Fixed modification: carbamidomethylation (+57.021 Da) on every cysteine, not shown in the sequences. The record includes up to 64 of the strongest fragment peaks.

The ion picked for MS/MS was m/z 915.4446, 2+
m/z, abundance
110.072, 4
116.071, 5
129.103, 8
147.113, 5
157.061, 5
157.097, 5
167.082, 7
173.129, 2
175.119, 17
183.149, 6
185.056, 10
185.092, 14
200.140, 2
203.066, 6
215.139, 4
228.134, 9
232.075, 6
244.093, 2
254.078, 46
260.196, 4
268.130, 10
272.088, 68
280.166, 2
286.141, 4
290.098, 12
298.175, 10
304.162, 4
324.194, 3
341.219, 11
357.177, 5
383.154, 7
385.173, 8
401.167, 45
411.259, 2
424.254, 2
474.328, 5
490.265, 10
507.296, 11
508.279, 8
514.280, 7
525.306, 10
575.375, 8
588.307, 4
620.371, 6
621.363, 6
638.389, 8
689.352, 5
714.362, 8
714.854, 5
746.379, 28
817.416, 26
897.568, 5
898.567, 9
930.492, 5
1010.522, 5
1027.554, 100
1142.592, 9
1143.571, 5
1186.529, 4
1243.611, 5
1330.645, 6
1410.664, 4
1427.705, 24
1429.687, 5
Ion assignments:
175.119: y1
304.162: y2
588.307: y5
689.352: y6
746.379: y7
817.416: y8
930.492: y9
1027.554: y10
514.280: y10^2+
1142.592: y11
1243.611: y12
1330.645: y13
1427.705: y14
714.362: y14^2+
203.066: b2
290.098: b3
1010.522: y10-NH3
185.056: b2-H2O
272.088: b3-H2O
385.173: b4-H2O
157.097: int. PS-CO
167.082: int. PS-H2O
185.092: int. PS
268.130: int. PST-H2O
280.166: int. SLP-H2O
286.141: int. PST
298.175: int. SLP
401.167: int. PSTD
Proposed sequence: DSSLPSTDPLAGTNAVER (secure, 99%)
Modified residues: none
Molecular formula: C75H124N22O31
Monoisotopic mass: 1828.8803 Da
Explained intensity: 64%
Protein's organism: Neurospora crassa
Measured neutral mass: 1828.875 Da

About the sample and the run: Sample source (organism): Neurospora crassa. Sample details: strain: FGSC 2489; genotype: wild type; medium: Vogel's salts, pre-grown on 2% sucrose; treatment: D-galacturonic acid + L-rhamnose; dose: 1 mM each; time: 2 minute. The digest was prepared with trypsin. The spectra were recorded on Q Exactive.